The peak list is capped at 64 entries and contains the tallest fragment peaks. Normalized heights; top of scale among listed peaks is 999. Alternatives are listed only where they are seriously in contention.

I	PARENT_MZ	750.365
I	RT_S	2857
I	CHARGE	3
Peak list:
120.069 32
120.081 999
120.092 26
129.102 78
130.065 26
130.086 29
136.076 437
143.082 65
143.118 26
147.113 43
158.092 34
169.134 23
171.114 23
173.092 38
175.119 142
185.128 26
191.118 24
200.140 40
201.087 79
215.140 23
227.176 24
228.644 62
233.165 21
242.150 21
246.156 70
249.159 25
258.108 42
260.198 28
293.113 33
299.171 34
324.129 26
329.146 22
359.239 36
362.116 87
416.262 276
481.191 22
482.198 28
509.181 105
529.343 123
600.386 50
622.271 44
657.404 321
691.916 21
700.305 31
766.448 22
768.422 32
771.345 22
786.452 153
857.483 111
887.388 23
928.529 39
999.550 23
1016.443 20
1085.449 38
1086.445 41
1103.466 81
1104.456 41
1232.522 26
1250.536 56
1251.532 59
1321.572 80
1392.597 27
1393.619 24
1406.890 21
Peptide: C(+39.99)FAFLAGHESFAAAEGAIGIAR (favoured, 70%)
Measured neutral mass: 2248.073 Da
Fragment annotation:
- Imm-F, 120.08
- internal AA, 143.08
- internal IG-CO, 143.12
- y1-NH3, 158.09
- internal IG, 171.11
- internal AE-CO, 173.09
- y1, 175.12
- internal LA, 185.13
- internal AE, 201.09
- internal LAG, 242.15
- y2, 246.16
- internal AEG, 258.11
- internal GAIG, 299.17
- internal GHE, 324.13
- internal AAEG, 329.15
- y3, 359.24
- b3, 362.12
- y4, 416.26
- a4, 481.19
- b4, 509.18
- y5, 529.34
- y6, 600.39
- b5, 622.27
- y7, 657.40
- y8-H2O, 768.42
- y8, 786.45
- y9, 857.48
- b8, 887.39
- y10, 928.53
- y11, 999.55
- b9, 1016.44
- b10-H2O, 1085.45
- b10-H2O isotope, 1086.45
- b10, 1103.47
- b11-H2O, 1232.52
- b11, 1250.54
- b11 isotope, 1251.53
- b12, 1321.57
- b13, 1392.60

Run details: Digestion protease: trypsin. Run on Q Exactive HF, fragmented with HCD.